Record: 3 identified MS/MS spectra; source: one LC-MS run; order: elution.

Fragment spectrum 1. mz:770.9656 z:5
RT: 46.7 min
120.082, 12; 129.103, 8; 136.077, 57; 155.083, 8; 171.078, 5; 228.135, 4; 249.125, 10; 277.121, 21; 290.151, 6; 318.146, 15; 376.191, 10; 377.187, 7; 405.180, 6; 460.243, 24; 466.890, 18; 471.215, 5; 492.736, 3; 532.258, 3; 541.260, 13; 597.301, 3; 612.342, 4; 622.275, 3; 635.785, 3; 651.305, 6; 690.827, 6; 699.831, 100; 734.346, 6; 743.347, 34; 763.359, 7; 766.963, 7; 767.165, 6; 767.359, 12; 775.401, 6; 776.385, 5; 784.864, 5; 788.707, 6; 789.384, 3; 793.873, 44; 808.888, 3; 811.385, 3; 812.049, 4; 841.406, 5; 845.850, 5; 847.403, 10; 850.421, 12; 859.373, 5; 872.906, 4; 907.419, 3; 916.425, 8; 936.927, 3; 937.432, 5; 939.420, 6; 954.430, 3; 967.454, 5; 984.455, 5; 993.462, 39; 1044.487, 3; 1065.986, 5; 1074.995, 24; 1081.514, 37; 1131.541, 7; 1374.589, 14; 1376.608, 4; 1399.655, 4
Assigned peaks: 460.243 is y4; 597.301 is y5 +H; 847.403 is y7 +SY; 984.455 is y8 +H; 492.736 is y8++; 1081.514 is y9 +P; 541.260 is y9++; 651.305 is y11++ +GY; 699.831 is y12++ +P; 466.890 is y12+++; 743.347 is y13++ +S; 793.873 is y14++ +T; 850.421 is y15++ +L; 171.078 is b2 +[+42.0106]-GA; 318.146 is b3 +F; 789.384 is b21+++; 129.103 is y1-H2O; 532.258 is y9-H2O++; 690.827 is y12-H2O++; 734.346 is y13-H2O++; 784.864 is y14-H2O++; 841.406 is y15-H2O++; 290.151 is a3; 155.083 is internal PG; 405.180 is internal SPGY; 622.275 is internal PHSYH; 120.082 is imm. F; 136.077 is imm. Y
Interpretation: [+42.0106]-GAFRNDKC[+57.0215]GDTIKIESPGYLTSPGYPHSYHPSEK (90%)

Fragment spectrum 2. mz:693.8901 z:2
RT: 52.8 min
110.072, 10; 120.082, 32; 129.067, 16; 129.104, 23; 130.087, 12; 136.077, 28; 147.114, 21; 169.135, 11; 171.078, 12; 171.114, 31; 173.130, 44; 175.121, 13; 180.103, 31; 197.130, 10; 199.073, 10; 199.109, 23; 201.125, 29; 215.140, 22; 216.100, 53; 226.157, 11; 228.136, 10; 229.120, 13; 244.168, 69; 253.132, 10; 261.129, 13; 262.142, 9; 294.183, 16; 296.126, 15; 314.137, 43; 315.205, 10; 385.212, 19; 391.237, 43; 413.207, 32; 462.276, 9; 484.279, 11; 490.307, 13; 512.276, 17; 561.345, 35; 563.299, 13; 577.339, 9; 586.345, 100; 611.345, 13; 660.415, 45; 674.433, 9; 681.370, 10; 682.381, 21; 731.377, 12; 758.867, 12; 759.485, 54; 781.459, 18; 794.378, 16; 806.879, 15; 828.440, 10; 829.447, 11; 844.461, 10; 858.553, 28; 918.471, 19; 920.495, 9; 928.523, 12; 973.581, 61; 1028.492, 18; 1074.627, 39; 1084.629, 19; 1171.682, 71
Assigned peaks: 147.114 is y1 +K; 244.168 is y2 +P; 391.237 is y3 +F; 490.307 is y4 +V; 561.345 is y5 +A; 660.415 is y6 +V; 759.485 is y7 +V; 858.553 is y8 +V; 973.581 is y9 +D; 1074.627 is y10 +T; 1171.682 is y11 +P; 586.345 is y11++; 216.100 is b2 +TN; 129.104 is y1-H2O; 130.087 is y1-NH3; 226.157 is y2-H2O; 577.339 is y11-H2O++; 199.073 is b2-NH3; 296.126 is b3-NH3; 171.114 is internal VA; 199.109 is internal PT; 314.137 is internal PTD; 413.207 is internal PTDV; 512.276 is internal PTDVV; 611.345 is internal PTDVVV; 120.082 is imm. F
Interpretation: TNPTDVVVAVFPK (99%)

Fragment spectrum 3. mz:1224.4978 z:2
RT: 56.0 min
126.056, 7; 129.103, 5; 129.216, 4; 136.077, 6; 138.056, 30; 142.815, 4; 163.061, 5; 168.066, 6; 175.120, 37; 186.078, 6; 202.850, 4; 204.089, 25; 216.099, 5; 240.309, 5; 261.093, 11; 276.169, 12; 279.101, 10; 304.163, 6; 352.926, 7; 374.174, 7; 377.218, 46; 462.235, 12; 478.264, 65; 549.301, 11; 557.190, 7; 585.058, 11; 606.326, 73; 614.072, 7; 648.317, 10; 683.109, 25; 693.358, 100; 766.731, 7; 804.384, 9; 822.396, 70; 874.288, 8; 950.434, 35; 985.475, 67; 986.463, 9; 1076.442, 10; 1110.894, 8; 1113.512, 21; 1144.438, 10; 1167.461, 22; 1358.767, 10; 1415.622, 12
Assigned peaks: 175.120 is y1 +R; 276.169 is y2 +T; 377.218 is y3 +T; 478.264 is y4 +T; 549.301 is y5 +A; 606.326 is y6 +G; 693.358 is y7 +S; 822.396 is y8 +E; 985.475 is y9 +Y; 804.384 is y8-H2O; 216.099 is internal SGA; 279.101 is internal YD; 557.190 is internal YDYD; 136.077 is imm. Y
Interpretation: [+42.0106]-IC[+57.0215]YDYDLC[+57.0215]ASC[+57.0215]YESGATTTR (90%)

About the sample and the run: organism=Homo sapiens. The data were collected using HCD fragmentation.